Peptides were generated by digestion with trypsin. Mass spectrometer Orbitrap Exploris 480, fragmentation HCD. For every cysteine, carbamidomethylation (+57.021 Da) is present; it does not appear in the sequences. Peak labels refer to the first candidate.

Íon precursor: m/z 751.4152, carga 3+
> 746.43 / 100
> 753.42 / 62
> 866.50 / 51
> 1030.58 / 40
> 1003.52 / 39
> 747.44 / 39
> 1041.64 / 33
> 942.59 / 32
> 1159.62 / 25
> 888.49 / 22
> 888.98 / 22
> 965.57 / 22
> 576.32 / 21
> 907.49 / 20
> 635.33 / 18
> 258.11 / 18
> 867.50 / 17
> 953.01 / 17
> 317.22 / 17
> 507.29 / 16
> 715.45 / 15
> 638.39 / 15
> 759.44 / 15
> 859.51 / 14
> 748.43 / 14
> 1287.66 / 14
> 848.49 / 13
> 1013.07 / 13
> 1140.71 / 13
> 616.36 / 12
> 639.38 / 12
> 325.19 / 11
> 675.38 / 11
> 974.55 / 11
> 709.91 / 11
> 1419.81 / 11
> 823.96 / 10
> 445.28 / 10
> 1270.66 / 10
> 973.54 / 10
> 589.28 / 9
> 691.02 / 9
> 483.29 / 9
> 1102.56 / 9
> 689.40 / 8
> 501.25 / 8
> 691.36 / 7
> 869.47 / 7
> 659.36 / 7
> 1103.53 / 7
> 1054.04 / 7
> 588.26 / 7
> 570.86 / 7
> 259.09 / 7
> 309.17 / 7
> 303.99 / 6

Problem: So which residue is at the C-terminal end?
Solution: K, lysine.

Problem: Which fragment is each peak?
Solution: int(QE) = 258.11; y3 = 317.22; b3 = 325.19; y4 = 445.28; b5-H2O = 507.29; y5 = 576.32; y12-H2O²⁺ = 635.33; b6 = 638.39; int(PLSLLD) = 639.38; y6 = 689.40; y7 = 746.43; b7 = 753.42; b8-H2O = 848.49; y8 = 859.51; b8 = 866.50; b9 = 965.57; y9 = 973.54; y9 isotope = 974.55; y10 = 1030.58; y11 = 1159.62; y12-NH3 = 1270.66; y12 = 1287.66

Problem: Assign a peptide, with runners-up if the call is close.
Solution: {"NPLSLLDLVQEGNIGLMQAVK": "99%"}